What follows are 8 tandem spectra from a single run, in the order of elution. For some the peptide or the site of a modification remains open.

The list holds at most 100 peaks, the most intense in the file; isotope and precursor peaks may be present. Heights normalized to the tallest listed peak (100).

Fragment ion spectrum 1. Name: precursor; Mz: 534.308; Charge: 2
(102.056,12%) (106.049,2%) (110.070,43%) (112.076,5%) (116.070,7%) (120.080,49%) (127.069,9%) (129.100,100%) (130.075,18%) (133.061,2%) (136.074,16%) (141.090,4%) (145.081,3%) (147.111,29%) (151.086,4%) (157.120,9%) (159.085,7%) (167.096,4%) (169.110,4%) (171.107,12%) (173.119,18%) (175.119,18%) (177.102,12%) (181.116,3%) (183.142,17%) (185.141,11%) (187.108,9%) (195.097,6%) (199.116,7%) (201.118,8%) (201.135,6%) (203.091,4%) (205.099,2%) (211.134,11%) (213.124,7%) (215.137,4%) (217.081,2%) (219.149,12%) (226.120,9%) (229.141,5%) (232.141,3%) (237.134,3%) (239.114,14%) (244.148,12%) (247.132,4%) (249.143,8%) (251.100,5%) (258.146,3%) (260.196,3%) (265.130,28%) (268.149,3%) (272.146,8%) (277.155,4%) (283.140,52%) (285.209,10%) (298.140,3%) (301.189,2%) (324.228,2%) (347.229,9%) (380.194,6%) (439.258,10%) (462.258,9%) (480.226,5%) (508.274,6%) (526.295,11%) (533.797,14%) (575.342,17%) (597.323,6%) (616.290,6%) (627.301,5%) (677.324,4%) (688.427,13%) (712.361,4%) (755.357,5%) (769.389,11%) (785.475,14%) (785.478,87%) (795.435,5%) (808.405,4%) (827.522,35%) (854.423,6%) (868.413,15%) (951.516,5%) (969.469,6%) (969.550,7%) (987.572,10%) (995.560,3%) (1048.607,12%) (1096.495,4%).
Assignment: N(-nh3)GKPILDSIK [0.45]
Annotated peaks: 785.48 y7 | 283.14 b3 | 147.11 y1 | 265.13 b3-H2O | 575.34 y5 | 688.43 y6 | 439.26 int PILD | 347.23 y3 | 462.26 y4 | 380.19 b4 | 808.41 b8 | 260.20 y2 | 324.23 int PIL

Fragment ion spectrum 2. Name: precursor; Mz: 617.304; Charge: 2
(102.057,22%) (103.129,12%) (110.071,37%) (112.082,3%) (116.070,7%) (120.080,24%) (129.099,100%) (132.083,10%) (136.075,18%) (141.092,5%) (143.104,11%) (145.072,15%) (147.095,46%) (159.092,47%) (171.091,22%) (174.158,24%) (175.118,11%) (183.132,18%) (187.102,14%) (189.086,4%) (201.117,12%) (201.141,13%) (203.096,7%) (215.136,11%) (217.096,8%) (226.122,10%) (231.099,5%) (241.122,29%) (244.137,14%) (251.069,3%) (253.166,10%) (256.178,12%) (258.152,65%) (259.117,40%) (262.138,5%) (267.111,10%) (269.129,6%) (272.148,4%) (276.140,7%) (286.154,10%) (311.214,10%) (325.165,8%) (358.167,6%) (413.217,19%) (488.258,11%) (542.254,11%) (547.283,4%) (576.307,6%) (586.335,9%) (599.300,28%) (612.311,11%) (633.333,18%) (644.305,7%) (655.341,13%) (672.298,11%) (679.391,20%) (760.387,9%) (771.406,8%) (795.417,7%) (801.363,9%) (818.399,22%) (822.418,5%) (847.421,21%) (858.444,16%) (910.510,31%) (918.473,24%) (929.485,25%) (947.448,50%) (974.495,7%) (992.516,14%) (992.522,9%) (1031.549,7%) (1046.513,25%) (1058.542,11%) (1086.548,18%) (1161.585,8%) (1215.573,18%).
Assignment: WVEYLEHEK via the M+1 peak [0.99]
Calculated mass: 1231.5873 Da | Explained intensity: 20% | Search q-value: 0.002 | Order not shown by the fragments: H7-K9
Annotated peaks: 947.45 y7 | 159.09 immonium W | 110.07 immonium H | 1046.51 y8 | 818.40 y6 | 413.22 y3 | 136.08 immonium Y | 655.34 y5 | 542.25 y4 | 286.15 b2 | 801.36 y6-NH3

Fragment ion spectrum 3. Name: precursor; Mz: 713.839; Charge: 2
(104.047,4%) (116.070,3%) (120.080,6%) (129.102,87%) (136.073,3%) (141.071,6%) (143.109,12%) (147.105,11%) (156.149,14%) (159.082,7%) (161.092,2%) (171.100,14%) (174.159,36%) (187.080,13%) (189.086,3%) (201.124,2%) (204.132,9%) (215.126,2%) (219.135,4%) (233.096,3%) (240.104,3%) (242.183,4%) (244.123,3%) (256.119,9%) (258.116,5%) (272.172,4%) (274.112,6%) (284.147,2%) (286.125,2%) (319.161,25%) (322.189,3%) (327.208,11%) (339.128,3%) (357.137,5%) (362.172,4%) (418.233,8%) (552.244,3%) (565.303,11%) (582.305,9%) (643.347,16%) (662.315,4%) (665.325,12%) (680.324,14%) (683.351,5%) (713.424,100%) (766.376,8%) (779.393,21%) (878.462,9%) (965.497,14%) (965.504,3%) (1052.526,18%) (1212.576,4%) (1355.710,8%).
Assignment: ADSTSSVVDFVN(deam)GK [0.99]
Calculated mass: 1425.6624 Da | Explained intensity: 39% | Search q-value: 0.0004 | Order not shown by the fragments: A1-T4, G13-K14
Annotated peaks: 129.10 y1-H2O | 319.16 y3 | 779.39 y7 | 1052.53 y10 | 965.50 y9 | 680.32 y6 | 565.30 y5 | 204.13 y2 | 878.46 y8 | 418.23 y4 | 120.08 immonium F | 357.14 b4-H2O | 362.17 int VDF | 662.32 y6-H2O

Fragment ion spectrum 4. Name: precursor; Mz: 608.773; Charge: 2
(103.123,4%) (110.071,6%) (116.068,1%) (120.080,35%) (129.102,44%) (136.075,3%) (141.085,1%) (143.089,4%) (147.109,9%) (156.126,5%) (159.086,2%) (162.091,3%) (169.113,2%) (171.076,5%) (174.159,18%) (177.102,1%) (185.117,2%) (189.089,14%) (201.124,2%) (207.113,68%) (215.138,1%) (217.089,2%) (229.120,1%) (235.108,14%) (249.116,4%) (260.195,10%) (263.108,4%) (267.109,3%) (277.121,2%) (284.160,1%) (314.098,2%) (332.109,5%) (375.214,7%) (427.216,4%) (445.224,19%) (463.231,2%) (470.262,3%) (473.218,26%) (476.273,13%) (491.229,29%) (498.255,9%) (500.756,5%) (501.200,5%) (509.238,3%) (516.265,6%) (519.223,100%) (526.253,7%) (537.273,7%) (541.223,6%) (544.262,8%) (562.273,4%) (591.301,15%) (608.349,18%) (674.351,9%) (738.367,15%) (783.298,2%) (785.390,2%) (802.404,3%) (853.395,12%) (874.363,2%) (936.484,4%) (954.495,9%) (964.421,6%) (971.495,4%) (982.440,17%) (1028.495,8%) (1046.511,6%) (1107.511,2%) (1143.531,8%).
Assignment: SFEDFN(deam)TDLK [0.99]
Calculated mass: 1215.5295 Da | Explained intensity: 37% | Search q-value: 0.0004 | Order not shown by the fragments: S1-F2, T7-D8, L9-K10
Annotated peaks: 207.11 a2 | 129.10 y1-H2O | 120.08 immonium F | 982.44 y8 | 738.37 y6 | 591.30 y5 | 235.11 b2 | 476.27 y4 | 853.40 y7 | 260.20 y2 | 964.42 y8-H2O | 332.11 int N(deam)TD | 314.10 int N(deam)TD-H2O

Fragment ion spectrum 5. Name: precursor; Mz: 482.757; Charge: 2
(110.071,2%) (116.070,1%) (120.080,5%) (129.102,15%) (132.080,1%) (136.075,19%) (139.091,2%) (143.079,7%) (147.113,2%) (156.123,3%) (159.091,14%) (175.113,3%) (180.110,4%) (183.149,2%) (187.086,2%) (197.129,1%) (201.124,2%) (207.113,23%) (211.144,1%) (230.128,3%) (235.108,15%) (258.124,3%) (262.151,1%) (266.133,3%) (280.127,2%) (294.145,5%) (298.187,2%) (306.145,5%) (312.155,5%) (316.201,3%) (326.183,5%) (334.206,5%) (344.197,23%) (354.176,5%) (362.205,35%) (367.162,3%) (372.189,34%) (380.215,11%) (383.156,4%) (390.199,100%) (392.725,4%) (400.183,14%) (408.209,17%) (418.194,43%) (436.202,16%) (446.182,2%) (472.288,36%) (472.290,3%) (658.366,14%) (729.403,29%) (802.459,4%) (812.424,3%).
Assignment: AYAWPLSR via the M+1 peak [0.95]
Calculated mass: 962.4974 Da | Explained intensity: 28% | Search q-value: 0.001 | Order not shown by the fragments: A1-Y2, P5-L6, S7-R8
Annotated peaks: 472.29 y4 | 729.40 y6 | 207.11 a2 | 136.08 immonium Y | 235.11 b2 | 159.09 immonium W | 658.37 y5 | 306.15 b3 | 262.15 y2

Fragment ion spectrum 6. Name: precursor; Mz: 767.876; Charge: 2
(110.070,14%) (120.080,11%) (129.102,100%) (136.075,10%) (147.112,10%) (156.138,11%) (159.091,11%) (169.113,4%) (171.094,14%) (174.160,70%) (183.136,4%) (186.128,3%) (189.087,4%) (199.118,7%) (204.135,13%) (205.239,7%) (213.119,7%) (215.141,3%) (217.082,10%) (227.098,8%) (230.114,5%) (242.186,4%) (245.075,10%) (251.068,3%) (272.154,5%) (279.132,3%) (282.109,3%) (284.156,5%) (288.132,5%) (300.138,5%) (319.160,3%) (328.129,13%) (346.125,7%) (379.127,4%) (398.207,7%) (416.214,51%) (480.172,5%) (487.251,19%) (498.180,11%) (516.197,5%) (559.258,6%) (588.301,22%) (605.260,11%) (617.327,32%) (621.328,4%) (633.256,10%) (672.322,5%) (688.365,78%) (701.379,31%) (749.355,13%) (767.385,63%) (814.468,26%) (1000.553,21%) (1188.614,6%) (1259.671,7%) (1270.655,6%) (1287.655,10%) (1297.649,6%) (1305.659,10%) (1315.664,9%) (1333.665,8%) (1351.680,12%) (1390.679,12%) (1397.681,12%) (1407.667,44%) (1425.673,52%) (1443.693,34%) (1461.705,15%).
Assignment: EDTSTWILTAPDGK via the M+1 peak [0.99]
Calculated mass: 1532.7359 Da | Explained intensity: 33% | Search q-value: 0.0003 | Order not shown by the fragments: E1-D2, S4-T5
Annotated peaks: 129.10 y1-H2O | 416.21 y4 | 701.38 y7 | 814.47 y8 | 588.30 y6 | 1000.55 y9 | 487.25 y5 | 204.14 y2 | 159.09 immonium W | 245.08 b2 | 147.11 y1 | 217.08 a2 | 346.13 b3 | 398.21 y4-H2O | 1188.61 y11 | 516.20 b5-H2O | 319.16 y3

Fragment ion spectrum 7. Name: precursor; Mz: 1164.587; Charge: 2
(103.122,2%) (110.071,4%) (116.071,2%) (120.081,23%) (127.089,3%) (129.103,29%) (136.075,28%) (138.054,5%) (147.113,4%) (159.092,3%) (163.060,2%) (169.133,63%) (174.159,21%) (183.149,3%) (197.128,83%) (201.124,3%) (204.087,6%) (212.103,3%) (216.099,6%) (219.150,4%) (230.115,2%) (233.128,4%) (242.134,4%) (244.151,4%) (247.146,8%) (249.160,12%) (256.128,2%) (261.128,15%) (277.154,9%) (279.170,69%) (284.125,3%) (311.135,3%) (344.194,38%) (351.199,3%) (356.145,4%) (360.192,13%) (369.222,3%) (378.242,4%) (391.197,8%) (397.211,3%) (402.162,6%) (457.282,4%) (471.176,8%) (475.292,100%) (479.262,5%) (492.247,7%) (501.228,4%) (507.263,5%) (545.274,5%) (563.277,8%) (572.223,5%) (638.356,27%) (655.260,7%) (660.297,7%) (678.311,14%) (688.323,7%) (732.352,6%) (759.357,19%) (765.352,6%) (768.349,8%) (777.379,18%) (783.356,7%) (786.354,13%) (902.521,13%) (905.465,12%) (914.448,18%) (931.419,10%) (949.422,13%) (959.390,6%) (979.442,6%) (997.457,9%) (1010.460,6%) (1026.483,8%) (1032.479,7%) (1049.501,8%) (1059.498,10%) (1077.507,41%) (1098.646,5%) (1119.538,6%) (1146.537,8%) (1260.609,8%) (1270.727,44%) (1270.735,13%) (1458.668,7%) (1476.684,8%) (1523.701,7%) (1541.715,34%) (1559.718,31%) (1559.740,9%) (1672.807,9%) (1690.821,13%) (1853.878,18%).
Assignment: YLNTADVKPEEDTTLYPVFL [0.99]
Calculated mass: 2327.1573 Da | Explained intensity: 45% | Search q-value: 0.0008 | Order not shown by the fragments: Y1-L2, P9-E11, T14-L15, F19-L20
Annotated peaks: 475.29 y4 | 279.17 y2 | 344.19 int PVF | 1559.72 b14-H2O | 136.08 immonium Y | 638.36 y5 | 120.08 immonium F | 1853.88 b16 | 777.38 b7 | 678.31 b6 | 1690.82 b15 | 360.19 int YPV | 905.47 b8 | 249.16 a2 | 1672.81 b15-H2O | 277.15 b2 | 391.20 b3 | 563.28 b5 | 1476.68 b13 | 1260.61 b11 | 471.18 int PEED | 688.32 b12++ | 492.25 b4 | 1458.67 b13-H2O | 660.30 b6-H2O | 402.16 int NTAD | 545.27 b5-H2O | 572.22 int PEEDT | 507.26 int YPVF | 457.28 y4-H2O | 378.24 y3 | 356.15 int PEE

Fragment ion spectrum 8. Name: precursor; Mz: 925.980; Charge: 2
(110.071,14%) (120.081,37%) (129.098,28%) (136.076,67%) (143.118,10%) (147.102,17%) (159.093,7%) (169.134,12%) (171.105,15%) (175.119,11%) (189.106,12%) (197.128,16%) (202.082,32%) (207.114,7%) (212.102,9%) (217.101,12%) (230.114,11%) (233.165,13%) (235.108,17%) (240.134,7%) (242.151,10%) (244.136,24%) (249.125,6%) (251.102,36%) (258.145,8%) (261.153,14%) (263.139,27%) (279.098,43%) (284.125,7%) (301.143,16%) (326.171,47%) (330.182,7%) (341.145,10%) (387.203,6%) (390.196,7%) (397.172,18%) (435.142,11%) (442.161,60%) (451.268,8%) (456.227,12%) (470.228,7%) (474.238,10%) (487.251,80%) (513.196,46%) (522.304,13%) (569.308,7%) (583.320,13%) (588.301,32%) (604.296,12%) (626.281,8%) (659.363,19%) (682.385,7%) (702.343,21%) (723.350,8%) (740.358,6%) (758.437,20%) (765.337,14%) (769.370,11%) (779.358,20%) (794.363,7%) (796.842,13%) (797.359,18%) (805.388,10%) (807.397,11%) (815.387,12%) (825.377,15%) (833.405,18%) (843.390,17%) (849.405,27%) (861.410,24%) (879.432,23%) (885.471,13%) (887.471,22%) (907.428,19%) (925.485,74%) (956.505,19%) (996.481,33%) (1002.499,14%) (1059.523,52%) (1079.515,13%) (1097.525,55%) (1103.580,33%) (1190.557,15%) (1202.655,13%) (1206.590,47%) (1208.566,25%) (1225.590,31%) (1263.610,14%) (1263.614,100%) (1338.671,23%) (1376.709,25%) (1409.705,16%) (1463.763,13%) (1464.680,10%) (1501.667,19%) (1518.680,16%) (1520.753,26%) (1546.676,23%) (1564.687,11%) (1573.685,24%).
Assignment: CLLGSLGFGDEVHAYLR via the M+1 peak [0.90]
Calculated mass: 1848.9193 Da | Explained intensity: 23% | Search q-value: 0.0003 | Order not shown by the fragments: C1-L2, Y15-L16
Annotated peaks: 136.08 immonium Y | 1059.52 y9 | 1206.59 y10 | 120.08 immonium F | 1520.75 y14 | 1376.71 y12 | 887.47 y7 | 758.44 y6 | 659.36 y5 | 110.07 immonium H | 1002.50 y8 | 1263.61 y11 | 522.30 y4 | 189.11 a2 | 456.23 b5-H2O | 217.10 b2 | 175.12 y1 | 474.24 b5 | 451.27 y3 | 258.15 int LGS | 330.18 b3 | 569.31 b6-H2O | 240.13 int LGS-H2O | 387.20 b4

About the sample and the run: Digest: trypsin.